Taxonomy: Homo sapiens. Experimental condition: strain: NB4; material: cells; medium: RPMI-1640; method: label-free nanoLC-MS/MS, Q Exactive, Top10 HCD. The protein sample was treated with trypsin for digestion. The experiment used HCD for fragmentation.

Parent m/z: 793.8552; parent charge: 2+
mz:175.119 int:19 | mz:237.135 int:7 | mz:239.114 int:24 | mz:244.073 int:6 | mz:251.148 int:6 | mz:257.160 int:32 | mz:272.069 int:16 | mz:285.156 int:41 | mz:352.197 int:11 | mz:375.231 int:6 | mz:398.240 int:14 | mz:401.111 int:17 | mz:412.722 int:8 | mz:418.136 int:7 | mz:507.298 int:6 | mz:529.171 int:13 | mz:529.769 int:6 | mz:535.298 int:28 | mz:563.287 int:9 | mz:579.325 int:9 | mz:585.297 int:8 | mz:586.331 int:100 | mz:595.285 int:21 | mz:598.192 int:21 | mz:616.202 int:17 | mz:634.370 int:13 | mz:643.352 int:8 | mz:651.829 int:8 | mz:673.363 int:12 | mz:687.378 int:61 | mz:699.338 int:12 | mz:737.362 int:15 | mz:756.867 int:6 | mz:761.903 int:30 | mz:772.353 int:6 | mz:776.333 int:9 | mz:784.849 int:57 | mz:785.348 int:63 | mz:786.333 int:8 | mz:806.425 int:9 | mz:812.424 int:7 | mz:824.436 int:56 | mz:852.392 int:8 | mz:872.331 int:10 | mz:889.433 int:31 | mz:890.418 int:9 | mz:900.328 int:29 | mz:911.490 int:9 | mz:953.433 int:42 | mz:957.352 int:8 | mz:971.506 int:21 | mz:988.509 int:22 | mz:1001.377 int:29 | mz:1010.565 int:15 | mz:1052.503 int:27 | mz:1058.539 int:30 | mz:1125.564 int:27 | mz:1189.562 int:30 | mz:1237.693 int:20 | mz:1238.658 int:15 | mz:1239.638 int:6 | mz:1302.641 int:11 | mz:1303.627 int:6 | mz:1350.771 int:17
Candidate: (-17.03)-QC(+57.02)EQSFHTPNSLR
Chance of being right: 0.99
Modifications: cyclisation to pyroglutamate on the N-terminus and carbamidomethylation on C2; Molecular formula: C66H99N21O23S; Mass error: +0.9 ppm; Cleavages seen: 9 of 12; Measured neutral mass: 1585.696 Da
Matched peaks:
mz:175.119 int:19 y1 | mz:237.135 int:7 ? | mz:239.114 int:24 HT internal | mz:244.073 int:6 a2 | mz:251.148 int:6 ? | mz:257.160 int:32 ? | mz:272.069 int:16 b2 | mz:285.156 int:41 ? | mz:352.197 int:11 ? | mz:375.231 int:6 y3 | mz:398.240 int:14 ? | mz:401.111 int:17 b3 | mz:412.722 int:8 y7++ | mz:418.136 int:7 C(+57.02)EQ internal | mz:507.298 int:6 ? | mz:529.171 int:13 b4 | mz:529.769 int:6 y9++ | mz:535.298 int:28 ? | mz:563.287 int:9 ? | mz:579.325 int:9 ? | mz:585.297 int:8 ? | mz:586.331 int:100 y5 | mz:595.285 int:21 ? | mz:598.192 int:21 b5-H2O | mz:616.202 int:17 b5 | mz:634.370 int:13 ? | mz:643.352 int:8 ? | mz:651.829 int:8 ? | mz:673.363 int:12 ? | mz:687.378 int:61 y6 | mz:699.338 int:12 ? | mz:737.362 int:15 ? | mz:756.867 int:6 ? | mz:761.903 int:30 ? | mz:772.353 int:6 ? | mz:776.333 int:9 ? | mz:784.849 int:57 p-H2O++ | mz:785.348 int:63 p-H2O++ iso1 | mz:786.333 int:8 ? | mz:806.425 int:9 y7-H2O | mz:812.424 int:7 ? | mz:824.436 int:56 y7 | mz:852.392 int:8 ? | mz:872.331 int:10 a7 | mz:889.433 int:31 ? | mz:890.418 int:9 ? | mz:900.328 int:29 b7 | mz:911.490 int:9 ? | mz:953.433 int:42 ? | mz:957.352 int:8 ? | mz:971.506 int:21 y8 | mz:988.509 int:22 ? | mz:1001.377 int:29 b8 | mz:1010.565 int:15 ? | mz:1052.503 int:27 ? | mz:1058.539 int:30 y9 | mz:1125.564 int:27 ? | mz:1189.562 int:30 ? | mz:1237.693 int:20 ? | mz:1238.658 int:15 ? | mz:1239.638 int:6 ? | mz:1302.641 int:11 ? | mz:1303.627 int:6 ? | mz:1350.771 int:17 ?